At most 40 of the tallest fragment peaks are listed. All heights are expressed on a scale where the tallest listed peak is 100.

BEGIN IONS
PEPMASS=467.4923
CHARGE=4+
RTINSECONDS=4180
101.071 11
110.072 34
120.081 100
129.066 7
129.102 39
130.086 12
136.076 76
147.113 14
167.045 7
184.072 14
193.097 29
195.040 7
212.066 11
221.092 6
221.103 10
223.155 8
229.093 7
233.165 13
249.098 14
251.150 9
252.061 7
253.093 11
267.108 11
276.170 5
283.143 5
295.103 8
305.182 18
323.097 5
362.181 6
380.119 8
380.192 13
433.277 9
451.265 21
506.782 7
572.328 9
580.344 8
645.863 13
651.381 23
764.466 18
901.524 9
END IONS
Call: NNGAGYFLEHLAFKGTK
Estimated probability: 99%
Modifications: none | Backbone bonds with an ion: 10 of 16 | Protein match: Cytochrome b-c1 complex subunit 1, mitochondrial (Uqcrc1, Q9CZ13) | Protein positions: 86-102 | Protein's organism: Mus musculus
Annotated peaks:
- GA-CO internal, 101.071
- imm H, 110.072
- imm F, 120.081
- GA internal, 129.066
- y1-H2O, 129.102
- y1-NH3, 130.086
- imm Y, 136.076
- y1, 147.113
- GY-CO internal, 193.097
- b2-NH3, 212.066
- GY internal, 221.092
- HL-CO internal, 223.155
- b2, 229.093
- EH-H2O internal, 249.098
- HL internal, 251.150
- EH internal, 267.108
- FK internal, 276.170
- y3, 305.182
- LEH-H2O internal, 362.181
- LEH internal, 380.192
- y4, 433.277
- y8++, 451.265
- y9-H2O++, 506.782
- y10++, 572.328
- y5, 580.344
- y11++, 645.863
- y6, 651.381
- y7, 764.466
- y8, 901.524

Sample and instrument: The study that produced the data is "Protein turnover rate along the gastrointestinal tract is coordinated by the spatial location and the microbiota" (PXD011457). Species: Mus musculus. Experimental condition: fraction: SAX fraction pH 3. The digesting enzyme was trypsin. Peptide fragmentation: HCD.